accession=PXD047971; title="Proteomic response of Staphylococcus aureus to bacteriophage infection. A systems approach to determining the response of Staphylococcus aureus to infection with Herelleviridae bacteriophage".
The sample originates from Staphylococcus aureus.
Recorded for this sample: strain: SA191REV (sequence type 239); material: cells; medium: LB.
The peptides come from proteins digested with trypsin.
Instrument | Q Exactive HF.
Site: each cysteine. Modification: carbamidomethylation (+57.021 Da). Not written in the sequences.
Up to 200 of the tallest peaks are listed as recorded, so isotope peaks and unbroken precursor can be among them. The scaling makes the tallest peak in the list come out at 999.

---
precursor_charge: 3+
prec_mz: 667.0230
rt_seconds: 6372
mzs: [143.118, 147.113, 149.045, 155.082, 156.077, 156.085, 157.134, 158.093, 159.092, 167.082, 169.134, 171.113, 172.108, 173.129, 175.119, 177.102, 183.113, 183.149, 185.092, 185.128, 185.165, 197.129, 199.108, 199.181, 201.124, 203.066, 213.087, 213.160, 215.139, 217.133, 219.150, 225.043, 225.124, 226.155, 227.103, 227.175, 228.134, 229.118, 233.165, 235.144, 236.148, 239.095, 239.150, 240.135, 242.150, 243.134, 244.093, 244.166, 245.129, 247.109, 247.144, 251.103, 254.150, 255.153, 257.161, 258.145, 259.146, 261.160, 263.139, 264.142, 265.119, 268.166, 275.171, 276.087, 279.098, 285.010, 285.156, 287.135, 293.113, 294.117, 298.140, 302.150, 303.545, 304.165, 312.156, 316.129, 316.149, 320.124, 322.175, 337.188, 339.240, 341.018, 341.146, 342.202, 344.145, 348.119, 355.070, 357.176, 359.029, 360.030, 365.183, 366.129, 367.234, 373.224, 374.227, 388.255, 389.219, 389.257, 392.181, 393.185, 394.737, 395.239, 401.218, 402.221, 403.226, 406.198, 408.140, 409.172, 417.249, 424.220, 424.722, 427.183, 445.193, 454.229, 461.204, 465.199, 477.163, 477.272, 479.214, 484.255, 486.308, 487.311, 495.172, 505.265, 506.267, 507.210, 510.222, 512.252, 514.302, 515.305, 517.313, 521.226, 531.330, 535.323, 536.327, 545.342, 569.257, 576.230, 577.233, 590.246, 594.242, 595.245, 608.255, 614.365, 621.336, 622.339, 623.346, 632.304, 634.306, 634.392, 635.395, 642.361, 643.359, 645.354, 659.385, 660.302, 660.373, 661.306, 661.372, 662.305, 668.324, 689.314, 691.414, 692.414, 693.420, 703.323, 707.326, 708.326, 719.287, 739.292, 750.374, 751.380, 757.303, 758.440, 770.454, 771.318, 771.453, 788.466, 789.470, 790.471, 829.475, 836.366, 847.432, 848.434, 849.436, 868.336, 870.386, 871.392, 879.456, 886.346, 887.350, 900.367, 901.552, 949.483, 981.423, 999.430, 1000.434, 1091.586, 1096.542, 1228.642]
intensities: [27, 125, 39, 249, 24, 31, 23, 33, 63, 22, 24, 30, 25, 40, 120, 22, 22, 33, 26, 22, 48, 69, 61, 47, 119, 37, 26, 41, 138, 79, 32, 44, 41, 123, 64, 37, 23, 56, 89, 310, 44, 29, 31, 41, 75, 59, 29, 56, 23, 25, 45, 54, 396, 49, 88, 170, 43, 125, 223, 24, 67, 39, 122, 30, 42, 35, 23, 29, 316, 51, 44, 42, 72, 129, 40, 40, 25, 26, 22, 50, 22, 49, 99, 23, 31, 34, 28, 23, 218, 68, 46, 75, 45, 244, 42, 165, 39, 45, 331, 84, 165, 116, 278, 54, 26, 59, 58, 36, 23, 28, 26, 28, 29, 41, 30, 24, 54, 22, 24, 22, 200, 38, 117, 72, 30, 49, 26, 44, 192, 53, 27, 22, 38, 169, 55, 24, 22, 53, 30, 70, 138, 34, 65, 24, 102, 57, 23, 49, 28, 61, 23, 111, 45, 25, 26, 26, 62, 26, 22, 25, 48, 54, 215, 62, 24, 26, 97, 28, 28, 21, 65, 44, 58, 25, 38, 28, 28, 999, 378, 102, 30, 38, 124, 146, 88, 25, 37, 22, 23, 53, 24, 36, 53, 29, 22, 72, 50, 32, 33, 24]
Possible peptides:
#1 VYEISDYEVIPGVFLQK (confidence 0.90)
PTMs: none; Formula: C95H143N19O28; Calculated mass: 1998.0350 Da; Mass error: +6.1 ppm; Matched intensity: 49%; Backbone bonds with an ion: 14 of 16; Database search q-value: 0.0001; Precursor neutral mass: 1998.047 Da; Residues the ladder does not order: V1-Y2, S5-D6
Ions assigned: 147.113 y1 | 235.144 a2 | 236.148 a2+i | 245.129 b2-H2O | 254.150 internal PGV | 255.153 internal PGV+i | 257.161 y2-H2O | 258.145 y2-NH3 | 259.146 y2-NH3+i | 263.139 b2 | 264.142 b2+i | 268.166 y4²⁺ | 275.171 y2 | 298.140 internal ISD-H2O | 304.165 internal GVF | 316.149 internal ISD | 342.202 internal EVI | 348.119 internal SDY-H2O | 366.129 internal SDY | 367.234 internal VIPG | 388.255 y3 | 389.219 internal FLQ | 389.257 y3+i | 392.181 b3 | 393.185 b3+i | 394.737 y7²⁺ | 395.239 y7²⁺+i | 401.218 internal PGVF | 402.221 internal PGVF+i | 403.226 internal PGVF+2i | 406.198 internal YEI | 408.140 internal DYE | 417.249 internal GVFL | 445.193 internal EISD | 477.272 a4 | 479.214 internal ISDY | 495.172 internal SDYE | 505.265 b4 | 506.267 b4+i | 507.210 internal DYEV | 514.302 internal PGVFL | 515.305 internal PGVFL+i | 517.313 y4-H2O | 535.323 y4 | 536.327 y4+i | 634.392 y5 | 635.395 y5+i | 642.361 internal PGVFLQ | 643.359 internal PGVFLQ+i | 689.314 b6-H2O | 691.414 y6 | 692.414 y6+i | 693.420 y6+2i | 707.326 b6 | 708.326 b6+i | 788.466 y7 | 789.470 y7+i | 790.471 y7+2i | 870.386 b7 | 871.392 b7+i | 901.552 y8 | 981.423 b8-H2O | 999.430 b8 | 1000.434 b8+i